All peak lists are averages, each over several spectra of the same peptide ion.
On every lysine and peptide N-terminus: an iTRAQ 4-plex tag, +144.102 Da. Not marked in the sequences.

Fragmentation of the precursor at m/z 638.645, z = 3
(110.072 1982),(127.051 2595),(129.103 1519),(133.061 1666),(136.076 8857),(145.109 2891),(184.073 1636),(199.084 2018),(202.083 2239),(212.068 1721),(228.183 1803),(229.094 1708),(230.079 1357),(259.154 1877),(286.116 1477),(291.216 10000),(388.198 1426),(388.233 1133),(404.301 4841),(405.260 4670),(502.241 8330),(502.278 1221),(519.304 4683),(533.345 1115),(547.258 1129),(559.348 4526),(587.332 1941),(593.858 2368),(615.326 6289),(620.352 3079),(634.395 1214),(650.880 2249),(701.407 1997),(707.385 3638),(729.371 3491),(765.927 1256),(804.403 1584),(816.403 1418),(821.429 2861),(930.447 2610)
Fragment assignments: 291.216 y1 +K, 405.260 y2 +N, 519.304 y3 +N, 620.352 y4 +T, 707.385 y5 +S, 821.429 y6 +N, 259.154 b1 +N, 388.198 b2 +E, 502.241 b3 +N, 615.326 b4 +I, 729.371 b5 +N, 816.403 b6 +S, 930.447 b7 +N, 388.233 y2-NH3, 502.278 y3-NH3, 804.403 y6-NH3, 587.332 a4, 184.073 int NS-H2O, 202.083 int NS, 229.094 int NN, 136.076 imm(Y), 145.109 tag ion
Peptide call: NENINSNYNSTNNK, near certain
Explained intensity: 68%
Bond coverage: 13 of 13

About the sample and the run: Sampled organism(s): Plasmodium falciparum. Fragmentation used: HCD.